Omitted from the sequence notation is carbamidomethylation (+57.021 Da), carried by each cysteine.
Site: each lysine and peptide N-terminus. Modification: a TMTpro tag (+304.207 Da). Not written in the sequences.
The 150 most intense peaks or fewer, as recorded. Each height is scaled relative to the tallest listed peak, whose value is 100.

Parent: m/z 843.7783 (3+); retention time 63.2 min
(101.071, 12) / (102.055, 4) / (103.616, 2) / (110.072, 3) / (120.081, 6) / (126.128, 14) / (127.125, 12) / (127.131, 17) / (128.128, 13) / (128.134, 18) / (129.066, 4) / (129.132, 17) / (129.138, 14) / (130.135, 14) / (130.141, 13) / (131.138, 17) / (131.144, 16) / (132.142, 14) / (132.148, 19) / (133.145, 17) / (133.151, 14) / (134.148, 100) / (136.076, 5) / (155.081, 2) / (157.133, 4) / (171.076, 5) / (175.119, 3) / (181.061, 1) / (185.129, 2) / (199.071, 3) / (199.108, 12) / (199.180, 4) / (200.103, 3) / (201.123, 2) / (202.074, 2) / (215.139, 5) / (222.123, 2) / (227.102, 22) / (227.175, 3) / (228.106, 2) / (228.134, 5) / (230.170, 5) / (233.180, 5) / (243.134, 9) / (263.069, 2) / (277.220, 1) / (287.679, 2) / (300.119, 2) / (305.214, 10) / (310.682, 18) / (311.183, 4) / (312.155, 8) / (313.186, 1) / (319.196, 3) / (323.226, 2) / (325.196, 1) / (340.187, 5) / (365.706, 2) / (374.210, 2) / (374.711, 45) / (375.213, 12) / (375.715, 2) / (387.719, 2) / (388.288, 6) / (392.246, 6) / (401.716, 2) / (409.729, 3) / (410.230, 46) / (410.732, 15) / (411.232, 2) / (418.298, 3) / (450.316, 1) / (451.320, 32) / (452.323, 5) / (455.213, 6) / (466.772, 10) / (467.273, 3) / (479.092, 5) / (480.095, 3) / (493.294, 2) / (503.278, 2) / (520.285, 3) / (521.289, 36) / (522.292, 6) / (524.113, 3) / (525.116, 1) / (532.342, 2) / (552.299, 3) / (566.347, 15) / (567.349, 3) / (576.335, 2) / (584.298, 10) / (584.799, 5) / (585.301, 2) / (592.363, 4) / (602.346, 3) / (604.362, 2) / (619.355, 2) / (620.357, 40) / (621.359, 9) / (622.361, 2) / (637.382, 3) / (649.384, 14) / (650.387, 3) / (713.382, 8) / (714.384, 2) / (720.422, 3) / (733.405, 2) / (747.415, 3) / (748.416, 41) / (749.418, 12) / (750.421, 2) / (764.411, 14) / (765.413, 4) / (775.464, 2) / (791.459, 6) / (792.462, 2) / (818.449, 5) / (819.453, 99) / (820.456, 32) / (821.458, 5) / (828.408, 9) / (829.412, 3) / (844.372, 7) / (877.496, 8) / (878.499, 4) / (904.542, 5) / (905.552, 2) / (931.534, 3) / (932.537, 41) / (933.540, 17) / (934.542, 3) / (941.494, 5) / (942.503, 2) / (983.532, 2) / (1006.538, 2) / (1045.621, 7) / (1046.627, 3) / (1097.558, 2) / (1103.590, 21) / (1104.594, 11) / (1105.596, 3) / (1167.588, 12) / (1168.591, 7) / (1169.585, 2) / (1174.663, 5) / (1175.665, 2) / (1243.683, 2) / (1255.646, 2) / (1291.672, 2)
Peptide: SEVQAIIESTPELDM(ox)DK - 99%
Elemental formula: C96[13C]14H183N21[15N]4O39S
Precursor mass error: -1.8 ppm
Matched intensity: 78%
Backbone bonds with an ion: 14 of 16
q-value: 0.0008
From protein: C-Jun-amino-terminal kinase-interacting protein 4 (SPAG9, O60271)
Location: 339-355
Taxon: Homo sapiens
Neutral mass: 2528.313 Da
Stretches of unproven order: S9-T10, P11-E12
Identified fragments:
mz,ion
451.320,y1 +K
566.347,y2 +D
713.382,y3 +M(ox)
828.408,y4 +D
941.494,y5 +L
1167.588,y7 +PE
584.298,y7²⁺
392.246,b1 +S
521.289,b2 +E
620.357,b3 +V
748.416,b4 +Q
819.453,b5 +A
932.537,b6 +I
1045.621,b7 +I
1174.663,b8 +E
649.384,y3-CH4SO
764.411,y4-CH4SO
877.496,y5-CH4SO
1006.538,y6-CH4SO
1103.590,y7-CH4SO
552.299,y7-CH4SO²⁺
1291.672,y9-CH4SO
503.278,b2-H2O
602.346,b3-H2O
1243.683,b9-H2O
493.294,a2
592.363,a3
720.422,a4
791.459,a5
904.542,a6
157.133,int. AI-CO
185.129,int. AI
199.108,int. TP
199.180,int. II-CO
200.103,int. QA
215.139,int. IE-CO
227.102,int. PE
227.175,int. II
228.134,int. VQ
243.134,int. IE
263.069,int. DM(ox)
313.186,int. QAI
340.187,int. PEL
455.213,int. PELD
101.071,imm. Q
102.055,imm. E
305.214,intact tag
126.128,tag reporter
127.125,tag reporter
127.131,tag reporter
128.128,tag reporter
128.134,tag reporter
129.132,tag reporter
129.138,tag reporter
130.135,tag reporter
130.141,tag reporter
131.138,tag reporter
131.144,tag reporter
132.142,tag reporter
132.148,tag reporter
133.145,tag reporter
133.151,tag reporter
134.148,tag reporter
228.106,int. PE M+1
452.323,y1 M+1
522.292,b2 M+1
567.349,y2 M+1
584.799,y7²⁺ M+1
585.301,y7²⁺ M+2
621.359,b3 M+1
622.361,b3 M+2
650.387,y3-CH4SO M+1
714.384,y3 M+1
749.418,b4 M+1
750.421,b4 M+2
765.413,y4-CH4SO M+1
792.462,a5 M+1
820.456,b5 M+1
821.458,b5 M+2
829.412,y4 M+1
878.499,y5-CH4SO M+1
905.552,a6 M+1
933.540,b6 M+1
934.542,b6 M+2
942.503,y5 M+1
1046.627,b7 M+1
1104.594,y7-CH4SO M+1
1105.596,y7-CH4SO M+2
1168.591,y7 M+1
1169.585,y7 M+2
1175.665,b8 M+1

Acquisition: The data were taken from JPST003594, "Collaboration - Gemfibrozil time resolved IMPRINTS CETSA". The sample is from Homo sapiens. Time-resolved IMPRINTS-CETSA (thermal shift proteomics) study of PC3 prostate cancer cells treated with 1 mM gemfibrozil, to find proteins whose thermal stability changes over time after treatment. DMSO control and four treatment times (30 min, 2 h, 6 h, 12 h) in three biological replicates were TMT16-multiplexed per heating temperature and fractionated before LC-MS. Peptides were generated by digestion with trypsin. Acquisition: HCD on Q Exactive.